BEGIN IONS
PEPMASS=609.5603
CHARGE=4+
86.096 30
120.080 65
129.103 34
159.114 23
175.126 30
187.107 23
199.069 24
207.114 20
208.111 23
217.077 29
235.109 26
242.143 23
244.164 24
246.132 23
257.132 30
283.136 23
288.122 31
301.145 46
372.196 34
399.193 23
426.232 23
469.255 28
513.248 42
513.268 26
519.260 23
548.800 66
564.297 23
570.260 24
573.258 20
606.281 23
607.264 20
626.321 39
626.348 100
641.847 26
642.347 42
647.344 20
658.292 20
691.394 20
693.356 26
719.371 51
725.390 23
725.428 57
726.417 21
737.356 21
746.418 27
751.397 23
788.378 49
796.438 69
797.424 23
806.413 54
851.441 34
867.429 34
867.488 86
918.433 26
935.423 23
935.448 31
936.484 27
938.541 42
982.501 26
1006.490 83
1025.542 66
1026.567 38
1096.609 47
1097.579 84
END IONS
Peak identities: 513.248 (y4); 257.132 (y4^2); 626.348 (y5); 796.438 (y7); 867.488 (y8); 1025.542 (y10); 513.268 (y10^2); 548.800 (y11^2); 641.847 (y13^2); 519.260 (b4); 606.281 (b5); 719.371 (b6); 806.413 (b7); 935.448 (b8); 1006.490 (b9); 372.196 (b3-H2O); 918.433 (b8-NH3); 159.114 (internal SV-CO); 187.107 (internal SV); 207.114 (internal FS-CO); 235.109 (internal FS); 288.122 (internal SEA); 86.096 (imm. L/I); 120.080 (imm. F); 642.347 (y13^2 13C)
Call: KNFESLSEAFSVASAAAVLSHNR
Confidence: secure, 99%
Runners-up: -
Elemental formula: C106H167N31O35 | Explained intensity: 49% | Backbone bonds with an ion: 13 of 22 | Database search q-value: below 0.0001 | Protein match: Dolichyl-diphosphooligosaccharide--protein glycosyltransferase subunit 2 (RPN2, P04844) | Position in protein: 244-266 | Species: Homo sapiens

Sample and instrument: The sample was sourced from Homo sapiens. Protein digestion was performed with trypsin. The mass spectrometer was TripleTOF 5600.